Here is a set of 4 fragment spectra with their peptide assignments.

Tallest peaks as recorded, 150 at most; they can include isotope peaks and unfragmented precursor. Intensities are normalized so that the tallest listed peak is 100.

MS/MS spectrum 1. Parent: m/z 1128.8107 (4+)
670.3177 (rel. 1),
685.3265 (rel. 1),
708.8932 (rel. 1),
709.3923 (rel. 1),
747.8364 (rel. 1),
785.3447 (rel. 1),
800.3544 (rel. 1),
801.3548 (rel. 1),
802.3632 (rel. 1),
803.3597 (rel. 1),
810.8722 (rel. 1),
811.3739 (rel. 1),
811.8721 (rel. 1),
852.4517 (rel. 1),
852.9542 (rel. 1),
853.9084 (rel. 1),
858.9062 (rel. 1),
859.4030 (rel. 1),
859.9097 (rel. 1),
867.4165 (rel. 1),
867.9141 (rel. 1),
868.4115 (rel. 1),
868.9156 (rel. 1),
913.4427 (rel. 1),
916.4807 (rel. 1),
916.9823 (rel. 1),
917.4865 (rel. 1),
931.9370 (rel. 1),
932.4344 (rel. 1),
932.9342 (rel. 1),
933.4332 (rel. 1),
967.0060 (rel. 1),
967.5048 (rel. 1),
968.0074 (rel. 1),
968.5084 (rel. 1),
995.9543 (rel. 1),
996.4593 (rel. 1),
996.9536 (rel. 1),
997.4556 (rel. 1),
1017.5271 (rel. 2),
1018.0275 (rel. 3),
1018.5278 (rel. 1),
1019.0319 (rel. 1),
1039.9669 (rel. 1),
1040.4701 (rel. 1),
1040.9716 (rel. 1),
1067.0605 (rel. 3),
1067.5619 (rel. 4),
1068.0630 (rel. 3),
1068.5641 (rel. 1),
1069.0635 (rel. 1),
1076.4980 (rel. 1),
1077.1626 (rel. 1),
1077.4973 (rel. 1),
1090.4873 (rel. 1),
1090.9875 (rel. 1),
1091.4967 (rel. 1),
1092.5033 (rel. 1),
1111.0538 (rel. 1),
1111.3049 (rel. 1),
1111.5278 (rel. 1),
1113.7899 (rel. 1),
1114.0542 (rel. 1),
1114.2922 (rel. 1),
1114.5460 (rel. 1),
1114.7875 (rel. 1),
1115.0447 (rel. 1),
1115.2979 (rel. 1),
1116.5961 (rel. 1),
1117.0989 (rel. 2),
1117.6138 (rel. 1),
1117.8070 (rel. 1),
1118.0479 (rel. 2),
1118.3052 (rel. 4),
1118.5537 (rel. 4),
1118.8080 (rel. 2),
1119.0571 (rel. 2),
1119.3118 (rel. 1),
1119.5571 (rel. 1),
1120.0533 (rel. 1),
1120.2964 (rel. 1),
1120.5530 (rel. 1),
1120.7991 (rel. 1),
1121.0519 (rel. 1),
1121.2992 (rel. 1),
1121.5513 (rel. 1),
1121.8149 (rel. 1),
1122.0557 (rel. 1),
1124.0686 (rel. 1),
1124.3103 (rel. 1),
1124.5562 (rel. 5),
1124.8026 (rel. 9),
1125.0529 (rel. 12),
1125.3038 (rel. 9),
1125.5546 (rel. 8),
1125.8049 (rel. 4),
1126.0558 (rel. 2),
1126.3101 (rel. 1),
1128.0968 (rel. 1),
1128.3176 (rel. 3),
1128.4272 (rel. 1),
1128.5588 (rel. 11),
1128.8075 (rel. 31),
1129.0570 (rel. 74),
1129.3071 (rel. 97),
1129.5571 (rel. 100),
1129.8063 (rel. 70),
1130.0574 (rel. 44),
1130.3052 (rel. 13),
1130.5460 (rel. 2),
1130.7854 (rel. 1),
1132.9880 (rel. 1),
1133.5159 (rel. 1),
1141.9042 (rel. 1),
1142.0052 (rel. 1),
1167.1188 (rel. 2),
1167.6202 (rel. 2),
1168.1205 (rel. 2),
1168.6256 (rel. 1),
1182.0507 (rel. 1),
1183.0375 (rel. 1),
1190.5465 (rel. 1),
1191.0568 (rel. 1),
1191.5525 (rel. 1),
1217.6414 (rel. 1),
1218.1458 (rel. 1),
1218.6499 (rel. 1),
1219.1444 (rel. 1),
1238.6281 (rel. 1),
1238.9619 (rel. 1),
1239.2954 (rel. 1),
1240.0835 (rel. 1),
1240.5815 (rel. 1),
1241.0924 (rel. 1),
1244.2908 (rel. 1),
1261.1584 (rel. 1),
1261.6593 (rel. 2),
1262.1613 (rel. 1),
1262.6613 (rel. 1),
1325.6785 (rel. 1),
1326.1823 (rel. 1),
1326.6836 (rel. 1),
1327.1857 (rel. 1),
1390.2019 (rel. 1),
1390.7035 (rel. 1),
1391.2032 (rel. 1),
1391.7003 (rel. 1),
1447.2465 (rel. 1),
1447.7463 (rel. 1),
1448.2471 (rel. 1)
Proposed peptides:
* [Carbamyl]-NREELDKYWSQQIEESTTVVTTQSAEVGAAETTLTELRR (99%)
Share of listed intensity explained: 68%
Source protein: Keratin, type I cytoskeletal 18 (KRT18, P05783)
Protein's organism: Homo sapiens
Interpreted peaks: parent⁴⁺ 3rd isotope at 1129.5571 | parent⁴⁺ 2nd isotope at 1129.3071 | parent⁴⁺ isotope at 1129.0570 | parent⁴⁺ at 1128.8075 | parent-NH3⁴⁺ 2nd isotope at 1125.0529 | parent-NH3⁴⁺ 3rd isotope at 1125.3038 | parent-NH3⁴⁺ isotope at 1124.8026 | parent-NH3⁴⁺ at 1124.5562 | y20²⁺ isotope at 1067.5619 | y20²⁺ at 1067.0605 | y19²⁺ isotope at 1018.0275 | y20²⁺ 2nd isotope at 1068.0630 | y22²⁺ isotope at 1167.6202 | y19²⁺ at 1017.5271 | y24²⁺ isotope at 1261.6593 | y22²⁺ at 1167.1188 | y21²⁺ isotope at 1117.0989 | y22²⁺ 2nd isotope at 1168.1205 | y21²⁺ at 1116.5961 | y26²⁺ isotope at 1390.7035 | y23²⁺ isotope at 1218.1458 | b13²⁺ isotope at 867.9141 | y26²⁺ 2nd isotope at 1391.2032 | y24²⁺ at 1261.1584 | y24²⁺ 2nd isotope at 1262.1613 | y26²⁺ at 1390.2019 | b14²⁺ isotope at 932.4344 | y25²⁺ isotope at 1326.1823 | parent-H2O⁴⁺ at 1124.3103 | y18²⁺ at 967.0060 | y19²⁺ 2nd isotope at 1018.5278 | b15²⁺ isotope at 996.9536 | b13²⁺ at 867.4165 | y17²⁺ at 916.4807 | y18²⁺ isotope at 967.5048 | y23²⁺ at 1217.6414 | y23²⁺ 2nd isotope at 1218.6499 | b15²⁺ 2nd isotope at 997.4556 | y20²⁺ 3rd isotope at 1068.5641 | b13²⁺ 2nd isotope at 868.4115 | y25²⁺ at 1325.6785 | b19²⁺ isotope at 1191.0568 | y17²⁺ isotope at 916.9823 | y25²⁺ 2nd isotope at 1326.6836 | b17²⁺ 2nd isotope at 1091.4967 | y24²⁺ 3rd isotope at 1262.6613 | b14²⁺ 2nd isotope at 932.9342 | b20²⁺ isotope at 1240.5815 | b12²⁺ isotope at 811.3739 | b12²⁺ at 810.8722 | b16²⁺ 2nd isotope at 1040.9716 | b19²⁺ 2nd isotope at 1191.5525 | b6 at 800.3544 | b15²⁺ at 996.4593 | y19²⁺ 3rd isotope at 1019.0319 | b14²⁺ at 931.9370 | y26²⁺ 3rd isotope at 1391.7003 | y18²⁺ 2nd isotope at 968.0074 | y16²⁺ isotope at 852.9542 | b16²⁺ isotope at 1040.4701 | y23²⁺ 3rd isotope at 1219.1444 | y22²⁺ 3rd isotope at 1168.6256 | y16²⁺ at 852.4517 | b17²⁺ isotope at 1090.9875 | b12²⁺ 2nd isotope at 811.8721 | b19²⁺ at 1190.5465 | b20²⁺ 2nd isotope at 1241.0924 | y25²⁺ 3rd isotope at 1327.1857 | b13²⁺ 3rd isotope at 868.9156 | b19-NH3²⁺ at 1182.0507 | b17²⁺ at 1090.4873 | b16²⁺ at 1039.9669 | b12-NH3²⁺ at 802.3632 | y18²⁺ 3rd isotope at 968.5084 | b5 at 685.3265 | b14²⁺ 3rd isotope at 933.4332 | y13²⁺ at 708.8932 | b13-NH3²⁺ at 858.9062 | y17²⁺ 2nd isotope at 917.4865 | y13²⁺ isotope at 709.3923 | b13-NH3²⁺ isotope at 859.4030 | b6 isotope at 801.3548 | b20²⁺ at 1240.0835 | b13-NH3²⁺ 2nd isotope at 859.9097

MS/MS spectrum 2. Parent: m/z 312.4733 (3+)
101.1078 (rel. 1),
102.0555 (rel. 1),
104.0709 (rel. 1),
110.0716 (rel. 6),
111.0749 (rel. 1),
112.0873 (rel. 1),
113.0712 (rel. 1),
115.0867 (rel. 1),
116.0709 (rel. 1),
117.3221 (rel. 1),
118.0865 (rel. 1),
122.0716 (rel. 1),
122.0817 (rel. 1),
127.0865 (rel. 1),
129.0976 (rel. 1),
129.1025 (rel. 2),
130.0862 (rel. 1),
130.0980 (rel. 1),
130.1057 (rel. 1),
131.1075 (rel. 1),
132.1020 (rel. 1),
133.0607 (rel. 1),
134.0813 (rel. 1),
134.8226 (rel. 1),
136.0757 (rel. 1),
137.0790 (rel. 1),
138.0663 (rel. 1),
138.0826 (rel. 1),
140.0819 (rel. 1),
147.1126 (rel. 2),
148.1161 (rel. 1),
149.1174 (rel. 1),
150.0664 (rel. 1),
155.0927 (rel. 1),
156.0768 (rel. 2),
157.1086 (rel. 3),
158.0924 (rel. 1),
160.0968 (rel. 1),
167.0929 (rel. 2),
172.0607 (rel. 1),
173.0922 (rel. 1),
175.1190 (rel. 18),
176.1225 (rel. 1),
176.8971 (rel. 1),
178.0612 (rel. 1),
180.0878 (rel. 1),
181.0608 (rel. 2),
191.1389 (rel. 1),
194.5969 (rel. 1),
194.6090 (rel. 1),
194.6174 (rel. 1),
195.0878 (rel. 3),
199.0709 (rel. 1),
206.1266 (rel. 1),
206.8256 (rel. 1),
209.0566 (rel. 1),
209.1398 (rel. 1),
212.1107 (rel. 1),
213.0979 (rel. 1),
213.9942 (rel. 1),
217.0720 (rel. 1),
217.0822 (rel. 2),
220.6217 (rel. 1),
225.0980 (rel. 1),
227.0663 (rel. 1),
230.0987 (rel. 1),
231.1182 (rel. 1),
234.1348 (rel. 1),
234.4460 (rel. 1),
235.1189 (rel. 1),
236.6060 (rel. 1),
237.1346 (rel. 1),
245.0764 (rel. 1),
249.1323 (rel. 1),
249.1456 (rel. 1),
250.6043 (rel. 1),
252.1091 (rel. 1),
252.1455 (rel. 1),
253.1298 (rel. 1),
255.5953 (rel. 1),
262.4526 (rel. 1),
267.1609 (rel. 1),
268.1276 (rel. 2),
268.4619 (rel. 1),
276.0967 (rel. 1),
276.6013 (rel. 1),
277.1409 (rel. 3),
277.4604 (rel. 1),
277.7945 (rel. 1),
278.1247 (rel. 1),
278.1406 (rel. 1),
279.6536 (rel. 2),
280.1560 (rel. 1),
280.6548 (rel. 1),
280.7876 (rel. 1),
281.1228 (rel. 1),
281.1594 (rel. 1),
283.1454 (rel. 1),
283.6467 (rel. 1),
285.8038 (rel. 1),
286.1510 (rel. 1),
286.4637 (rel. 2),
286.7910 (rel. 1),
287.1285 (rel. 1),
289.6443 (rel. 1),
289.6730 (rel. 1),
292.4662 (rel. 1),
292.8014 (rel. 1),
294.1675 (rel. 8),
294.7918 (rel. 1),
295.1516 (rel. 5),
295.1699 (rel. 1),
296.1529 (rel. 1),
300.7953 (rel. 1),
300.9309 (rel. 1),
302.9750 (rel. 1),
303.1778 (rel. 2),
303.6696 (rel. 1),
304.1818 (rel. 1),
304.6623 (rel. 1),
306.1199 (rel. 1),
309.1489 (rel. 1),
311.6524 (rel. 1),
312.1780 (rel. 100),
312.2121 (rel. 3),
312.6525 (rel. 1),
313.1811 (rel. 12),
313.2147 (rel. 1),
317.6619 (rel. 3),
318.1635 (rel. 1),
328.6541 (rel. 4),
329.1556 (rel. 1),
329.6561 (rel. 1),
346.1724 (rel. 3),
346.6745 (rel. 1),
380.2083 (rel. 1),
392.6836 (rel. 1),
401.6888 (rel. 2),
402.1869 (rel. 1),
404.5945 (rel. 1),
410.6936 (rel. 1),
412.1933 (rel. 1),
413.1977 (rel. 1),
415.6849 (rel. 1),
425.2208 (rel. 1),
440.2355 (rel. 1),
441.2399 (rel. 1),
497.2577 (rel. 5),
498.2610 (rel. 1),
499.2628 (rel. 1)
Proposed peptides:
* DQ[Deamidated]GHGHQR (99%)
Share of listed intensity explained: 22%
Source protein: Kininogen-1 (KNG1, P01042)
Protein's organism: Homo sapiens
Interpreted peaks: y1 at 175.1190 | immonium H at 110.0716 | y4 at 497.2577 | y6²⁺ at 346.1724 | y5²⁺ at 317.6619 | y1-H2O at 157.1086 | a2 at 217.0822 | y2 at 303.1778 | immonium R-NH3 at 112.0873 | y5²⁺ isotope at 318.1635 | y3 at 440.2355 | y4 isotope at 498.2610 | y6²⁺ isotope at 346.6745 | y1 isotope at 176.1225 | y1-NH3 at 158.0924 | y3-NH3²⁺ at 212.1107 | y4²⁺ at 249.1323 | b2 at 245.0764 | y3²⁺ at 220.6217 | immonium H isotope at 111.0749 | y2-NH3 at 286.1510 | y6³⁺ at 231.1182 | y2 isotope at 304.1818 | y7²⁺ at 410.6936 | y3 isotope at 441.2399 | int(GHG) at 252.1091 | b2-H2O at 227.0663 | y5-NH3²⁺ at 309.1489 | y4 2nd isotope at 499.2628

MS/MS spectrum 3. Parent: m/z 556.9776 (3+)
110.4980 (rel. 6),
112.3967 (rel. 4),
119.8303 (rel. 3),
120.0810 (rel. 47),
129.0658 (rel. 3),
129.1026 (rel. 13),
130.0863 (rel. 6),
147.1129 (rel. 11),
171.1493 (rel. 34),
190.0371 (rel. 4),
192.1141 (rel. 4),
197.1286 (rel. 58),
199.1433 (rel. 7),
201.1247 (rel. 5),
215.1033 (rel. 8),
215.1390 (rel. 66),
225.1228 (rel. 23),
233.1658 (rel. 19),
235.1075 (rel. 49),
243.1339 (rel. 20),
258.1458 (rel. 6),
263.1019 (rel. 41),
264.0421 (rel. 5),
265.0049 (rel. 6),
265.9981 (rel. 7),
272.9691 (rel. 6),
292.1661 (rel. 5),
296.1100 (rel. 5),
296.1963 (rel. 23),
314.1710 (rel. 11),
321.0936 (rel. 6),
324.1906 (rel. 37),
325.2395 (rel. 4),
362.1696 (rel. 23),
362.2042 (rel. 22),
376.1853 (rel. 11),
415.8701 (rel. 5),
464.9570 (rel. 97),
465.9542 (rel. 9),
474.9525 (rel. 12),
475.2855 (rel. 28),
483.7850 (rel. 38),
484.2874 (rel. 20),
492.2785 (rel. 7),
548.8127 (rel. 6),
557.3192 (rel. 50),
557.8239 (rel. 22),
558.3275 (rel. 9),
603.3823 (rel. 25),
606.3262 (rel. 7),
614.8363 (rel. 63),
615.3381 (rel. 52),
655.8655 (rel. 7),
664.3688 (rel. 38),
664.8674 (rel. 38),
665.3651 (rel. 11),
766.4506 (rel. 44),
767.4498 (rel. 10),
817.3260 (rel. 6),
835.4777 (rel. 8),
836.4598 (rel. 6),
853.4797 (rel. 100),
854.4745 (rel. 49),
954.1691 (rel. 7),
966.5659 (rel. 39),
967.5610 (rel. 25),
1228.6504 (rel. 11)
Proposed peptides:
* ELVVDFLSYKLSQK (99%)
Share of listed intensity explained: 70%
Source protein: Bcl-2-like protein 1 (BCL2L1, Q07817)
Protein's organism: Homo sapiens
Interpreted peaks: y7 at 853.4797 | a2 at 215.1390 | y10²⁺ at 614.8363 | y10²⁺ isotope at 615.3381 | int(DF-CO) at 235.1075 | immonium F at 120.0810 | y6 at 766.4506 | int(DF) at 263.1019 | y8 at 966.5659 | y11²⁺ at 664.3688 | y11²⁺ isotope at 664.8674 | y8²⁺ at 483.7850 | b3-H2O at 324.1906 | int(VV-CO) at 171.1493 | y4 at 475.2855 | y8 isotope at 967.5610 | y5 at 603.3823 | int(VDF) at 362.1696 | b2-H2O at 225.1228 | y3 at 362.2042 | y8²⁺ isotope at 484.2874 | b2 at 243.1339 | y1-H2O at 129.1026 | int(VVD) at 314.1710 | y11²⁺ 2nd isotope at 665.3651 | y10 at 1228.6504 | y1 at 147.1129 | int(DFL) at 376.1853 | y6 isotope at 767.4498 | int(VD) at 215.1033 | y7-H2O at 835.4777 | y10-NH3²⁺ at 606.3262 | int(VV) at 199.1433 | int(LSYK) at 492.2785 | y9-NH3²⁺ at 548.8127 | y7-NH3 at 836.4598 | y2-NH3 at 258.1458 | y1-NH3 at 130.0863 | int(LS) at 201.1247 | int(YK) at 292.1661

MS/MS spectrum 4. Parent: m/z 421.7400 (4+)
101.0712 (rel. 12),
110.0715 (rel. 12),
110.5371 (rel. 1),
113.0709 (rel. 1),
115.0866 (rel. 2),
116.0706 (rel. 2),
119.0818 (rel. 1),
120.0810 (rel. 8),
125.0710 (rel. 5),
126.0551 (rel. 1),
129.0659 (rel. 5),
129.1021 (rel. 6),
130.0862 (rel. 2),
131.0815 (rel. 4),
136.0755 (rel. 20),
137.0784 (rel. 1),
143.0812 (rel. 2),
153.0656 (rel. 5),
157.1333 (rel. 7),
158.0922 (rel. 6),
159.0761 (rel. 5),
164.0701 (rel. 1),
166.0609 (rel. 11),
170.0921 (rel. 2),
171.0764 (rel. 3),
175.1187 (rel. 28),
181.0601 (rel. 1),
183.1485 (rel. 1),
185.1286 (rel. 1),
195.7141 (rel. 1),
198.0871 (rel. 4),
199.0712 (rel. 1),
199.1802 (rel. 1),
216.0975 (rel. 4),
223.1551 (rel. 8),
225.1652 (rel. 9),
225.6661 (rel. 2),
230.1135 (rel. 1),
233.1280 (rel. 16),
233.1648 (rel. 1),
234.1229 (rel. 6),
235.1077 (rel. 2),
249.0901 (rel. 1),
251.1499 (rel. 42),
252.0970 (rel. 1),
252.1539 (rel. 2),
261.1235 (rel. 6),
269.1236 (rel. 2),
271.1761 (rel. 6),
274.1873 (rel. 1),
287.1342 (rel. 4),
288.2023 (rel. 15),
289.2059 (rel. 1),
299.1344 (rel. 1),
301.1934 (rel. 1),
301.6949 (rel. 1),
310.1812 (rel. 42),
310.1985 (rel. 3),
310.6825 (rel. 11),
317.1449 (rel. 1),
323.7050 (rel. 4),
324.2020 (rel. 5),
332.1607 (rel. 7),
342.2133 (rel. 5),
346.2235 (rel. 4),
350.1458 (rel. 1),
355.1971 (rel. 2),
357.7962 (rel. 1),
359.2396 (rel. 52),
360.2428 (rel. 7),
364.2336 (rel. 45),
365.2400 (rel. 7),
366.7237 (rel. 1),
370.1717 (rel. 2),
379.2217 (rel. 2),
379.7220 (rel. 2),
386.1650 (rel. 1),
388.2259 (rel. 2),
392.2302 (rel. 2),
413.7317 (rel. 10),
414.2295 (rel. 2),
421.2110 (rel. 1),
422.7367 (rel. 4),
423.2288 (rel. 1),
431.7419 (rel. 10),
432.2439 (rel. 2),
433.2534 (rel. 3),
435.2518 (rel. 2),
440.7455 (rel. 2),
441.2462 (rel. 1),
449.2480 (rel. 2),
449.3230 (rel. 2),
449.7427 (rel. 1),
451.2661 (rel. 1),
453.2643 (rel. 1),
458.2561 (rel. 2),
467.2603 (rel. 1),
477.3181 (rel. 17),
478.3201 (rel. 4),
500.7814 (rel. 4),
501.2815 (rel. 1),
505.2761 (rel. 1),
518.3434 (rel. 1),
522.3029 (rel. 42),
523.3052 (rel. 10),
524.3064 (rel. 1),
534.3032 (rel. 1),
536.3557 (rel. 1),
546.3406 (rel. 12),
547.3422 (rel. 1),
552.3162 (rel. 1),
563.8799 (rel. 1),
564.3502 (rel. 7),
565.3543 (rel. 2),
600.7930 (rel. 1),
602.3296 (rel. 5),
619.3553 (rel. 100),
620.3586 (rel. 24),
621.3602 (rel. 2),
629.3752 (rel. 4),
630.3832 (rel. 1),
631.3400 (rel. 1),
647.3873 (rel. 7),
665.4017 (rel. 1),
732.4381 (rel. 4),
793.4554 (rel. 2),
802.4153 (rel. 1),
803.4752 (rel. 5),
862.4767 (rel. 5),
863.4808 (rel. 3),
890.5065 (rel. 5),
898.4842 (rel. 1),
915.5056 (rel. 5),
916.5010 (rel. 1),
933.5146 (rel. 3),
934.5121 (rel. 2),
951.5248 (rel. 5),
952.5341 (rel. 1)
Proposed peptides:
* IHLISTQSAIPYALR isolated at M+1 (90%)
Share of listed intensity explained: 81%
Source protein: Fibrinogen gamma chain (FGG, P02679)
Protein's organism: Homo sapiens
Interpreted peaks: y5 at 619.3553 | y3 at 359.2396 | b3 at 364.2336 | b2 at 251.1499 | y4 at 522.3029 | y5²⁺ at 310.1812 | y1 at 175.1187 | y5 isotope at 620.3586 | immonium Y at 136.0755 | b4 at 477.3181 | int(PY-CO) at 233.1280 | y2 at 288.2023 | immonium H at 110.0715 | immonium Q at 101.0712 | b5-H2O at 546.3406 | y5²⁺ isotope at 310.6825 | b8-H2O²⁺ at 431.7419 | y4 isotope at 523.3052 | a2 at 223.1551 | int(PYA) at 332.1607 | y3 isotope at 360.2428 | int(AI-CO) at 157.1333 | b3 isotope at 365.2400 | b5 at 564.3502 | b6-H2O at 647.3873 | int(PY) at 261.1235 | y2-NH3 at 271.1761 | y1-NH3 at 158.0922 | y3-NH3 at 342.2133 | b9 at 951.5248 | int(SA) at 159.0761 | y5-NH3 at 602.3296 | b8-H2O at 862.4767 | y8 at 890.5065 | y7 at 803.4752 | int(QS-H2O) at 198.0871 | b4 isotope at 478.3201 | int(QS) at 216.0975 | y9-H2O²⁺ at 500.7814 | int(QSA) at 287.1342 | y6 at 732.4381 | b3-H2O at 346.2235 | int(SA-CO) at 131.0815 | b8-H2O isotope at 863.4808 | b9-H2O at 933.5146 | y5 2nd isotope at 621.3602 | b7 at 793.4554 | b8²⁺ at 440.7455 | b2 isotope at 252.1539 | int(YA) at 235.1077 | a4 at 449.3230 | int(QSA-H2O) at 269.1236 | b7-H2O²⁺ at 388.2259 | b5 isotope at 565.3543 | b9-H2O isotope at 934.5121 | b8-H2O²⁺ isotope at 432.2439 | b5-H2O isotope at 547.3422 | int(STQ-H2O) at 299.1344 | int(AI) at 185.1286 | int(TQ) at 230.1135 | y4-NH3 at 505.2761 | b6 at 665.4017 | y9-H2O²⁺ isotope at 501.2815 | b9 isotope at 952.5341 | immonium Y isotope at 137.0784 | b9-H2O²⁺ at 467.2603 | y6²⁺ at 366.7237 | y4 2nd isotope at 524.3064 | y2 isotope at 289.2059 | int(HLIS) at 451.2661 | a5 at 536.3557 | b8²⁺ isotope at 441.2462 | int(STQ) at 317.1449

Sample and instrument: Species sampled: Homo sapiens. Cleaved with trypsin. Peptide fragmentation: HCD.